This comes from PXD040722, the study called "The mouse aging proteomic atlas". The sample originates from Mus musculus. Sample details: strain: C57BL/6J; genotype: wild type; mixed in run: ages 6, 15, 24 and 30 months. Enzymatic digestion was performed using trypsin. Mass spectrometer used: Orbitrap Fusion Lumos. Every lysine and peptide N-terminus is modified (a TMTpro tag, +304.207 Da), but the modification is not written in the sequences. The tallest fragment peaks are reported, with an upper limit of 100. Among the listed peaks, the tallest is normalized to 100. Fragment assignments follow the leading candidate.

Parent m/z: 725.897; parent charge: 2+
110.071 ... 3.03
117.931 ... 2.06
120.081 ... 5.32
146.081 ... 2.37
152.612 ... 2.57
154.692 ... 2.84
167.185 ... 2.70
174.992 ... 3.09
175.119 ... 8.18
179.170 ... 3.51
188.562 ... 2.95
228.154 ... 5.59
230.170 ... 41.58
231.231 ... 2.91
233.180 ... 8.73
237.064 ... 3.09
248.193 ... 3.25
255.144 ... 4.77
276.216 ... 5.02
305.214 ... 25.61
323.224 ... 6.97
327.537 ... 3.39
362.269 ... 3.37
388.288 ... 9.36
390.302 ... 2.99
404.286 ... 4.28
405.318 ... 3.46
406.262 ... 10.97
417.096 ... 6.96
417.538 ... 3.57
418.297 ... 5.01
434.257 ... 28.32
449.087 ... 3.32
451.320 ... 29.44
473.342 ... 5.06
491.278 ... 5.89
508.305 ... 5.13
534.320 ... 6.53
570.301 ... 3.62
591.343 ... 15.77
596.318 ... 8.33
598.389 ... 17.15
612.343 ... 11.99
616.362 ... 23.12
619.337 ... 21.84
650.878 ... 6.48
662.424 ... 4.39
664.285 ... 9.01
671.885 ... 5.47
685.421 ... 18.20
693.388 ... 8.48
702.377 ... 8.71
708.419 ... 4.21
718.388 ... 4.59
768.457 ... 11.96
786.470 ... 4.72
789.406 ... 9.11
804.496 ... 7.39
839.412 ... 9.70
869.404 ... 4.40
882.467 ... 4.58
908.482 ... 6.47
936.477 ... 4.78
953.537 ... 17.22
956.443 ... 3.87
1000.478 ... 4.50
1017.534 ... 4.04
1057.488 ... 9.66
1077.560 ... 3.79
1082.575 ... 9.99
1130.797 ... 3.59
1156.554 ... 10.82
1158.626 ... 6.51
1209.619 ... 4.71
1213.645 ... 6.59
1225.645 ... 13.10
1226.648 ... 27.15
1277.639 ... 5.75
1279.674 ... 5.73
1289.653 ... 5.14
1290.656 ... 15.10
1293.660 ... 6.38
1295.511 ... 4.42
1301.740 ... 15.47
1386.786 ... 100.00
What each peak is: 451.32 y1+ +K | 598.39 y2+ +F | 685.42 y3+ +S | 1017.53 y6+ +GQM(+15.99) | 434.26 b1+ +E | 491.28 b2+ +G | 619.34 b3+ +Q | 1000.48 b6+ +M(+15.99)SF | 768.46 y4-CH4SO+ | 953.54 y6-CH4SO+ | 702.38 b4-CH4SO+ | 789.41 b5-CH4SO+ | 936.48 b6-CH4SO+ | 406.26 a1+ | 591.34 a3+ | 120.08 imm(F) | 305.21 tag ion
Candidate: EGQM(+15.99)SFK (98%)
Monoisotopic mass: 1449.7783 Da; Share of listed intensity explained: 30%; Cleavages seen: 6 of 6; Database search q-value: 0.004; Protein: Rho guanine nucleotide exchange factor 12 (Arhgef12, Q8R4H2); Species: Mus musculus; Observed mass: 1449.779 Da; Order taken from the database: none